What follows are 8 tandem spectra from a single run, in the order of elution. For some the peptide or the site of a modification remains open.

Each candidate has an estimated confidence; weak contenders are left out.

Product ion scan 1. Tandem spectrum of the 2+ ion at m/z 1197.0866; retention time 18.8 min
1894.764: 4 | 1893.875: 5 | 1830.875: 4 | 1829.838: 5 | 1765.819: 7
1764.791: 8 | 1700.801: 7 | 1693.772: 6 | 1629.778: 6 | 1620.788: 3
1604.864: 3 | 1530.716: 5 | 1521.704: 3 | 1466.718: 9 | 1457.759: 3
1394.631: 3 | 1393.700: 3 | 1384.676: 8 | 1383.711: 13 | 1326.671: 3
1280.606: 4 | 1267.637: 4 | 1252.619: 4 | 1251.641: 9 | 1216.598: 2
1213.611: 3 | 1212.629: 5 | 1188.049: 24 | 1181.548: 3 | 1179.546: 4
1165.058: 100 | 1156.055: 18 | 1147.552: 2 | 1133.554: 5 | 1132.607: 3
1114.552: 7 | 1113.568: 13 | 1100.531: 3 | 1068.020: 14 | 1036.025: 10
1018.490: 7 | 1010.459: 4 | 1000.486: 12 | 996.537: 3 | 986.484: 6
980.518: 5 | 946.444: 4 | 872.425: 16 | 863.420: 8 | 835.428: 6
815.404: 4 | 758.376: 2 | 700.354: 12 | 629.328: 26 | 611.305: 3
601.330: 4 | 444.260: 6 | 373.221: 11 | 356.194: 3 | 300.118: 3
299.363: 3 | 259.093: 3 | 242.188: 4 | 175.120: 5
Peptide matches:
  EEVK(+14.02)EAYM(+15.99)GNVLQGGEGQAPTR [fairly high, 85%]
Precursor error: +10.8 ppm | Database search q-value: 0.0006
Matched peaks: 629.328 is y6; 1188.049 is precursor-H2O++; 872.425 is y9; 1068.020 is y20++; 1113.568 is y11; 1383.711 is y14; 700.354 is b6; 1000.486 is y10; 373.221 is y3; 1764.791 is b16; 863.420 is b7; 1018.490 is y19++; 1693.772 is y16; 444.260 is y4; 1530.716 is y15; 1212.629 is y12; 175.120 is y1; 1893.875 is y18; 1010.459 is b8; 815.404 is y8; 1280.606 is b11; 242.188 is int VK(+14.02); 1521.704 is b13; 356.194 is y3-NH3; 1326.671 is y13; 259.093 is b2; 611.305 is b5-H2O; 758.376 is y7

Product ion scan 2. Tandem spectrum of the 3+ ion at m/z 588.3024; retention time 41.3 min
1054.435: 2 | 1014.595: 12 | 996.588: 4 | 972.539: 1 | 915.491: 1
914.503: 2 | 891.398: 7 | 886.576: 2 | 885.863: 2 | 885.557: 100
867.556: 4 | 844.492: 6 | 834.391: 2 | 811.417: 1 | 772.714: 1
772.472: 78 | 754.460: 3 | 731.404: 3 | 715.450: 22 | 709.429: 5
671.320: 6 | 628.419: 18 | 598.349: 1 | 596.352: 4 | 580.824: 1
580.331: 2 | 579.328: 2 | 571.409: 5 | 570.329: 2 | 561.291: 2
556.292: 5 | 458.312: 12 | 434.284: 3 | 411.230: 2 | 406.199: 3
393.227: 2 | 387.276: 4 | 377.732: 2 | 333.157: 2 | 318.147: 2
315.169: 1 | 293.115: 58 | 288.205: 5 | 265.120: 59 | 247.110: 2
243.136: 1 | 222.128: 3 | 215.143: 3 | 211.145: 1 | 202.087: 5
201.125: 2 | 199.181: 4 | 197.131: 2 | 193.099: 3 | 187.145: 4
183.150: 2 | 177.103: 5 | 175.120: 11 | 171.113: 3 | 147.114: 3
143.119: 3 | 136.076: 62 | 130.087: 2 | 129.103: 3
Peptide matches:
  KPLE(+57.02)ALYGYDYFAR [low, 40%]
  (+57.02)-KPLEALYGYDYFAR [very low, 30%]
Matched peaks for the leading candidate: 136.076 is imm. Y; 175.120 is y1; 891.398 is y7; 671.320 is y5; 709.429 is b6; 556.292 is y4; 834.391 is y6; 393.227 is y3

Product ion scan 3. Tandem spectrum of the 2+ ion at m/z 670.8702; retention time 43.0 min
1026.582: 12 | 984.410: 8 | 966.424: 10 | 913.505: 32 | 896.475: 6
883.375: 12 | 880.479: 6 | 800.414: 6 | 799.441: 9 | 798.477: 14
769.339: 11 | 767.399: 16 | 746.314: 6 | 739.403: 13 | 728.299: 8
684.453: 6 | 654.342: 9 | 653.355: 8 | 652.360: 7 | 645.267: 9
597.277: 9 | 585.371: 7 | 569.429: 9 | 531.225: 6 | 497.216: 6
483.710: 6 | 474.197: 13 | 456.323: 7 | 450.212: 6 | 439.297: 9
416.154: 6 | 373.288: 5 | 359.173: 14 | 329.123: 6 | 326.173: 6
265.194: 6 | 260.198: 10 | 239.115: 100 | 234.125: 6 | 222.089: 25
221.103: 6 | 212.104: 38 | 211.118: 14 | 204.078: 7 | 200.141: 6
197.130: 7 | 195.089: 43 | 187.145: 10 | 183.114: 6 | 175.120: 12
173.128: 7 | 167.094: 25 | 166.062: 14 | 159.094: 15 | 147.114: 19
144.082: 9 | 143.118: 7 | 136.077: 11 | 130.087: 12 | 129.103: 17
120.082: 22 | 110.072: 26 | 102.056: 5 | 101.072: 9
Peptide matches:
  (+27.99)-YHSVLQPLDIK [low, 40%]
Matched peaks: 110.072 is imm. H; 147.114 is y1; 129.103 is y1-H2O; 130.087 is y1-NH3; 136.077 is imm. Y; 260.198 is y2; 101.072 is imm. Q; 585.371 is y5; 329.123 is b2; 497.216 is b4-H2O; 416.154 is b3

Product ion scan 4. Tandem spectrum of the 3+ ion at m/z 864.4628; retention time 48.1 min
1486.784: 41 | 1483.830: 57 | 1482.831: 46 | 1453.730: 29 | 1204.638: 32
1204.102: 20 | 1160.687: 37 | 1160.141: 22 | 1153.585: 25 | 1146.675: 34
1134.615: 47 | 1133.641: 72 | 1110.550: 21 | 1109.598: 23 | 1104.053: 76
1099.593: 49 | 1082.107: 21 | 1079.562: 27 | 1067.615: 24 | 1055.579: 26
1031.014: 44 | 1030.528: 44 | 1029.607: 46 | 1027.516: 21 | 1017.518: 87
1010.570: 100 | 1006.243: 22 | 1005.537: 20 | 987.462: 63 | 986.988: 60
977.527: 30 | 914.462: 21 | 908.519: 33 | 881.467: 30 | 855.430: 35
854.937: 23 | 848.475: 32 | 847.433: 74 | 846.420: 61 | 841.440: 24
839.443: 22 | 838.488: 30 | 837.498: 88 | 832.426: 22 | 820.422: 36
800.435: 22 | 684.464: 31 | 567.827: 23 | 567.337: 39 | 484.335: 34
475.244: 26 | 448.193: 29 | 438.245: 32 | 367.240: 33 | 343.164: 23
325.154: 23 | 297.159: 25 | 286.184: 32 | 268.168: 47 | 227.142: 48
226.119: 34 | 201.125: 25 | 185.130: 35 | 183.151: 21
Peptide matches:
  AITVFSPDGHLFQVEYAQEAVK(+14.02)K [very low, 20%]
  AITVFSPDGHLFQVEYAQE(+14.02)AVKK [very low, 5%]
  AITVFSPDGHLFQVE(+14.02)YAQEAVKK [very low, 5%]
Matched peaks for the leading candidate: 1104.053 is y19++; 986.988 is y17++; 268.168 is b3-H2O; 1030.528 is y18++; 185.130 is b2; 367.240 is b4-H2O; 1453.730 is y12; 1079.562 is y9; 1153.585 is y20++; 1204.102 is y21++

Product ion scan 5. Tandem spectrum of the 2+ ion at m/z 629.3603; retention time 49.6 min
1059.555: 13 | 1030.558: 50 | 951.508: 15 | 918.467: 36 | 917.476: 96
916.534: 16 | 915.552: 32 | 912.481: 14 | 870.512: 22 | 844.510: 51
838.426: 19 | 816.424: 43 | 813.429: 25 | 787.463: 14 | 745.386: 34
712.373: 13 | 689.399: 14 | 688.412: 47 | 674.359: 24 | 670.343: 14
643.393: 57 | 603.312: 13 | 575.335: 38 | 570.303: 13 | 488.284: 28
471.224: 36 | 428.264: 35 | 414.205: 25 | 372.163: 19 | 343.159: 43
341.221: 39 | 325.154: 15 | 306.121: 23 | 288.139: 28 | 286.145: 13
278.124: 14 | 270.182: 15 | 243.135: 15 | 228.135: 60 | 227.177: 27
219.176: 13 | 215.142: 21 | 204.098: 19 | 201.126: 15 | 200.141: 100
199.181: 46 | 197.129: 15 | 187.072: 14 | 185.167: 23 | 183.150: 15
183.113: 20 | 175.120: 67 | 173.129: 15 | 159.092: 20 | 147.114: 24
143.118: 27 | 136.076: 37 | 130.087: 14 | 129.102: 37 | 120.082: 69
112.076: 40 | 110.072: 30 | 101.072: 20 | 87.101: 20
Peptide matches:
  (+27.99)-SARAGVIFPVGR [fairly high, 90%]
Precursor error: +5.6 ppm | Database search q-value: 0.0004
Matched peaks: 120.082 is imm. F; 175.120 is y1; 228.135 is int AGV; 844.510 is y8; 688.412 is y6; 341.221 is int AGVI; 575.335 is y5; 428.264 is y4; 915.552 is y9; 414.205 is b4; 813.429 is b8-NH3; 270.182 is int GVI; 187.072 is b2; 570.303 is b6

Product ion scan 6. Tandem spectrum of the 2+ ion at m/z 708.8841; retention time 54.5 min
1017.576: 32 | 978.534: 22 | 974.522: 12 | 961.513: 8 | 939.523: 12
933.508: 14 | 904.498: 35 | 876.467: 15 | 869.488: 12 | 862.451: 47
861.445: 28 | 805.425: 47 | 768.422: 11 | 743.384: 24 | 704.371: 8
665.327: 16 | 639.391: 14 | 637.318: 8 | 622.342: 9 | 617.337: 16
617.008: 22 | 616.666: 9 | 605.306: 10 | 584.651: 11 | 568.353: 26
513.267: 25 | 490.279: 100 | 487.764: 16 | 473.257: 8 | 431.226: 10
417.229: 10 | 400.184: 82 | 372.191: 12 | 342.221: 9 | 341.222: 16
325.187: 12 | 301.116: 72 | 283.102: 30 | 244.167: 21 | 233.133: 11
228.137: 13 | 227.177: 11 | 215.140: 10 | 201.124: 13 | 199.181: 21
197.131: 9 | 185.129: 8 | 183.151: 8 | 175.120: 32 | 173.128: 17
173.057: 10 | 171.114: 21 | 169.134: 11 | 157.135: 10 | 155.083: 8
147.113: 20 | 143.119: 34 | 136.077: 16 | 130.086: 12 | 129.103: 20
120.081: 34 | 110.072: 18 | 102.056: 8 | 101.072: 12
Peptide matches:
  (+27.99)-GSQVLVTVDPAFR [fairly high, 90%]
Precursor error: +9.0 ppm | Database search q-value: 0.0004
Matched peaks: 490.279 is y4; 400.184 is b4; 301.116 is b3; 805.425 is y7; 904.498 is y8; 120.081 is imm. F; 1017.576 is y9; 175.120 is y1; 283.102 is b3-H2O; 513.267 is b5; 173.128 is int VT-CO; 341.222 is int QVL; 228.137 is int QV; 201.124 is int VT; 372.191 is a4; 101.072 is imm. Q; 605.306 is y5; 173.057 is b2; 473.257 is y4-NH3; 704.371 is y6

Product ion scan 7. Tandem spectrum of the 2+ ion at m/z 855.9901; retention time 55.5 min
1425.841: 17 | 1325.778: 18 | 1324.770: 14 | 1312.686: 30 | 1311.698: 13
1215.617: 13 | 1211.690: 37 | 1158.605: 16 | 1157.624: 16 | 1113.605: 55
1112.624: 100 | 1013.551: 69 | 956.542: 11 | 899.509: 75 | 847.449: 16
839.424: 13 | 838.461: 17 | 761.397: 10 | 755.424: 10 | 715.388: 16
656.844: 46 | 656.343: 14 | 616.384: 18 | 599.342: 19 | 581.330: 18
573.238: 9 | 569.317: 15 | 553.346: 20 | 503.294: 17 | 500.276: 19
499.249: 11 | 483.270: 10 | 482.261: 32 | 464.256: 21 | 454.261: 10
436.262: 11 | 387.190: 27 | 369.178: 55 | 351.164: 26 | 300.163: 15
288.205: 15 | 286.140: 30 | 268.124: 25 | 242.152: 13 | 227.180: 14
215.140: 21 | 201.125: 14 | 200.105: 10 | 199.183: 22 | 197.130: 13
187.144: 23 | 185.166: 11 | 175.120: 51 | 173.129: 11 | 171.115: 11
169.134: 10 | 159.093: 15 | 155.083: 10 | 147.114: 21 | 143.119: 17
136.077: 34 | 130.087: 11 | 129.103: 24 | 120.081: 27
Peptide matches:
  EK(+27.99)TLVVNPWLTQVR [medium, 75%]
  (+27.99)-EKTLVVNPWLTQVR [very low, 15%]
Matched peaks for the leading candidate: 1112.624 is y9; 899.509 is y7; 1013.551 is y8; 369.178 is b3-H2O; 175.120 is y1; 1211.690 is y10; 482.261 is b4-H2O; 286.140 is b2; 387.190 is b3; 268.124 is b2-H2O; 187.144 is int TL-CO; 215.140 is int TL; 500.276 is b4; 599.342 is b5; 1325.778 is y11 isotope; 581.330 is b5-H2O; 616.384 is y5; 1425.841 is y12; 503.294 is y4; 159.093 is imm. W; 1324.770 is y11; 197.130 is int TL-H2O

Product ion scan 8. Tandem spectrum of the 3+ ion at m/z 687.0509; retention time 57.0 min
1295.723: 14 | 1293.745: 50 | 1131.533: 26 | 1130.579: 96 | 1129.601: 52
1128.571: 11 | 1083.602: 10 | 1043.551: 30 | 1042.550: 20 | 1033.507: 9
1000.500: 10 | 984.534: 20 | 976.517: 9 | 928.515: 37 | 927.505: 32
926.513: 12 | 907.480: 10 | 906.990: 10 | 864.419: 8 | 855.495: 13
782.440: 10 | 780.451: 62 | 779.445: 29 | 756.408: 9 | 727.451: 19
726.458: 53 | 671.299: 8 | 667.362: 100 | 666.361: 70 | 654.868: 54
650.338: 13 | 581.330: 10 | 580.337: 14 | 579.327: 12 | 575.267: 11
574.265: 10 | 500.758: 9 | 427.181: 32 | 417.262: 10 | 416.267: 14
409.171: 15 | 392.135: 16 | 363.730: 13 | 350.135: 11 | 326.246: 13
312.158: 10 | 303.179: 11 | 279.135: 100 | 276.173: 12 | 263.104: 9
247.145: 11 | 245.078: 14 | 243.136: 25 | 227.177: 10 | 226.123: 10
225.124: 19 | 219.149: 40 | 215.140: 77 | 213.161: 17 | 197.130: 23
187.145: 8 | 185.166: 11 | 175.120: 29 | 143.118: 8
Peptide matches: none found

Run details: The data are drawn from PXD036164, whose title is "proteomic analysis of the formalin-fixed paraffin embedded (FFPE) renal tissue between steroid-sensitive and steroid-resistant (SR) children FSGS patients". organism=Homo sapiens. The sample: material: kidney biopsy, formalin-fixed paraffin-embedded; clinical group: focal segmental glomerulosclerosis (children). Proteolysis was carried out with trypsin. MS instrument: Q Exactive HF | fragmentation: HCD.